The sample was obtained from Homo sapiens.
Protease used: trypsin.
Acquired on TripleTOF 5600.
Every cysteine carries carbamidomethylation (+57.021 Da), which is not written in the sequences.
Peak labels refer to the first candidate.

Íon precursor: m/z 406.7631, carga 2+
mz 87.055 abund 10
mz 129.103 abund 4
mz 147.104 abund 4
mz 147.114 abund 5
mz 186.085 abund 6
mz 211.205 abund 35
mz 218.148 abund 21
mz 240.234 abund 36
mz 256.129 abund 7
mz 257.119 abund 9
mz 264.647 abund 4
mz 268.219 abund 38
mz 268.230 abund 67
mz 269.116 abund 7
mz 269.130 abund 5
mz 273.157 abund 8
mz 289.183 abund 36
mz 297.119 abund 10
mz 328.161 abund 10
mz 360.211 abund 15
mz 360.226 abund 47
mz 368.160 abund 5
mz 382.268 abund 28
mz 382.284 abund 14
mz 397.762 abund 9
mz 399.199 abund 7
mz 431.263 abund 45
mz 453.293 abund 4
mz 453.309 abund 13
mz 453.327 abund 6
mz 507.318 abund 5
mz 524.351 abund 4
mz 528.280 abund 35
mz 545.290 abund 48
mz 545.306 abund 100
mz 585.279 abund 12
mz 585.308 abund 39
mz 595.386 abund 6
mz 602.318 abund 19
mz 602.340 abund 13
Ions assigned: 147.114 (y1); 218.148 (y2); 289.183 (y3); 360.226 (y4); 431.263 (y5); 545.306 (y6); 273.157 (y6(2+)); 268.230 (b1); 382.268 (b2); 453.309 (b3); 524.351 (b4); 595.386 (b5); 129.103 (y1-18); 528.280 (y6-17); 264.647 (y6-17(2+)); 507.318 (b4-17); 240.234 (a1); 397.762 (precursor-18(2+)); 328.161 (internal NAAA); 87.055 (immonium N)
Putative peptide: (myr)-GNAAAAK
Conf.: strong
Mass error: -6.3 ppm | Share of listed intensity explained: 62% | Cleavages seen: 6 of 6 | Order taken from the database: none